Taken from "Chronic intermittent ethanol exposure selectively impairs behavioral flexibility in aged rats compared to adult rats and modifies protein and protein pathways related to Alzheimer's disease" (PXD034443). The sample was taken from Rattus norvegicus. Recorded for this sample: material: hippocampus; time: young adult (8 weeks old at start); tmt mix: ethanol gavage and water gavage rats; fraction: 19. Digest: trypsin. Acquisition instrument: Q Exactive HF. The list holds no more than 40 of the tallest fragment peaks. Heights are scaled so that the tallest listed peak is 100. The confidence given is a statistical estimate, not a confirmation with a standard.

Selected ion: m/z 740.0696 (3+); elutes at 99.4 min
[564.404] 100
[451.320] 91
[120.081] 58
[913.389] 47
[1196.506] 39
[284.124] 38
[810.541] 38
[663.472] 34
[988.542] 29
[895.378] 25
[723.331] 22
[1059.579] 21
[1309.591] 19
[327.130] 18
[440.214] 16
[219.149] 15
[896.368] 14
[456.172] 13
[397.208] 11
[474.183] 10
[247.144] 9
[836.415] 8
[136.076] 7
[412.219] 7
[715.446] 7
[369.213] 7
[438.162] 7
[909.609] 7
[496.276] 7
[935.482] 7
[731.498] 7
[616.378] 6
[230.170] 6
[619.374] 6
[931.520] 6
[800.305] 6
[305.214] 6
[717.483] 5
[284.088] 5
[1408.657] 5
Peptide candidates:
1. EGDATPDNIPADIVFVLK(tmtpro) | very high, 99%
PTMs: a TMTpro tag on K18; Monoisotopic mass: 2217.1854 Da; Measured neutral mass: 2217.187 Da
Peak annotations:
[564.404] 100 (y2)
[451.320] 91 (y1)
[120.081] 58 (F immonium)
[913.389] 47 (b9)
[1196.506] 39 (b12)
[284.124] 38 (PAD internal)
[810.541] 38 (y4)
[663.472] 34 (y3)
[988.542] 29 (unknown)
[895.378] 25 (b9-H2O)
[723.331] 22 (unknown)
[1059.579] 21 (unknown)
[1309.591] 19 (b13)
[327.130] 18 (PDN internal)
[440.214] 16 (PDNI internal)
[219.149] 15 (VF-CO internal)
[896.368] 14 (b9-NH3)
[456.172] 13 (b5-H2O)
[397.208] 11 (IPAD internal)
[474.183] 10 (b5)
[247.144] 9 (VF internal)
[836.415] 8 (unknown)
[136.076] 7 (unknown)
[412.219] 7 (unknown)
[715.446] 7 (unknown)
[369.213] 7 (unknown)
[438.162] 7 (unknown)
[909.609] 7 (y5)
[496.276] 7 (PADIV internal)
[935.482] 7 (unknown)
[731.498] 7 (unknown)
[616.378] 6 (unknown)
[230.170] 6 (unknown)
[619.374] 6 (unknown)
[931.520] 6 (unknown)
[800.305] 6 (b8)
[305.214] 6 (intact tag)
[717.483] 5 (unknown)
[284.088] 5 (b3-H2O)
[1408.657] 5 (b14)